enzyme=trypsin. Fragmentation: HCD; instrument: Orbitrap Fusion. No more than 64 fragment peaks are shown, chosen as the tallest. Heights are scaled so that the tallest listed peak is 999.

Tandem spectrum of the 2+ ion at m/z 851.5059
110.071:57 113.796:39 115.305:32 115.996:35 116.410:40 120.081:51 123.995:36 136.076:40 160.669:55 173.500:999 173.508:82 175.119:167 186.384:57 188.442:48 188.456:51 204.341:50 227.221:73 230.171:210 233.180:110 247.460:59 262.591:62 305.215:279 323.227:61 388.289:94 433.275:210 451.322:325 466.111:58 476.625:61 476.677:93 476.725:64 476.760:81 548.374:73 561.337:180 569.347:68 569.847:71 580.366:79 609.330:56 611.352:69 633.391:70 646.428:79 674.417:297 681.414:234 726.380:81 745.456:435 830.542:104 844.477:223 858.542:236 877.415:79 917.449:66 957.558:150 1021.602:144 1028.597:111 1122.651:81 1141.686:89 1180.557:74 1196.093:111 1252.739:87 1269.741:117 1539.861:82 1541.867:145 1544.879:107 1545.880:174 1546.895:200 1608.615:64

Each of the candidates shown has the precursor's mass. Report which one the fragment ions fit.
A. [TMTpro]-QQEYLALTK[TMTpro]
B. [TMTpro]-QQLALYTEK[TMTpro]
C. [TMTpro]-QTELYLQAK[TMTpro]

The answer is B.

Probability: 99%
Interpreted peaks: 451.322: y1; 580.366: y2; 681.414: y3; 844.477: y4; 957.558: y5; 1028.597: y6; 1141.686: y7; 1269.741: y8; 433.275: b1; 561.337: b2; 674.417: b3; 745.456: b4; 858.542: b5; 1021.602: b6; 1122.651: b7; 646.428: a3; 830.542: a5; 136.076: imm Y; 305.215: whole tag